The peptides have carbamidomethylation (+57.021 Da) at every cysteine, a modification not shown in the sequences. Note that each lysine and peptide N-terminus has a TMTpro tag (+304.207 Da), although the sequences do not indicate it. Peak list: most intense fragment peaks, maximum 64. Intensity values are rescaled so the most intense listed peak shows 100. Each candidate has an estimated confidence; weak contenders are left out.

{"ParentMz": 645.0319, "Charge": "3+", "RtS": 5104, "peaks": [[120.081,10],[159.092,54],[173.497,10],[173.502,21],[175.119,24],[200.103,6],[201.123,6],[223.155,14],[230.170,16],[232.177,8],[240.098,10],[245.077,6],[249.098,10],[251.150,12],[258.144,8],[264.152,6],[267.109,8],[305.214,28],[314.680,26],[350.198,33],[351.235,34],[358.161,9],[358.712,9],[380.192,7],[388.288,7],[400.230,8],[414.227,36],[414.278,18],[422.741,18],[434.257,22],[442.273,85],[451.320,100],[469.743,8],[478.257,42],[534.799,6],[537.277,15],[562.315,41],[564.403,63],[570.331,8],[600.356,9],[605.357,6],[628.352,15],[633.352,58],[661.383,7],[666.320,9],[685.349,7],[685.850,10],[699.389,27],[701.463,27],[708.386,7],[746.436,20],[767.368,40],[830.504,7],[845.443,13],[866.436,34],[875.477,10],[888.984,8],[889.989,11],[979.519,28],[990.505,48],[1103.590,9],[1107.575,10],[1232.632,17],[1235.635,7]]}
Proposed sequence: EQALEDLEHLK
Match probability: 0.99
Theoretical neutral mass: 1932.0813 Da; Explained intensity: 40%; Organism: Rattus norvegicus; Observed mass: 1932.074 Da
Ions assigned: 451.320 = y1 | 564.403 = y2 | 633.352 = b3 | 990.505 = b6 | 562.315 = b2 | 351.235 = y3^2 | 305.214 = cleaved tag | 701.463 = y3 | 434.257 = b1 | 746.436 = b4 | 1232.632 = b8 | 875.477 = b5 | 685.850 = b9^2 iso1 | 358.161 = int(LED) | 1103.590 = b7 | 830.504 = y4 | 380.192 = int(LEH) | 685.349 = b9^2 | 605.357 = a3

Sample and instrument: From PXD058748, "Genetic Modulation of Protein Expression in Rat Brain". The sample is from Rattus norvegicus. Sample conditions: material: whole brain. Protease used: trypsin. For these measurements the instrument was Orbitrap Fusion and fragmentation was done by HCD.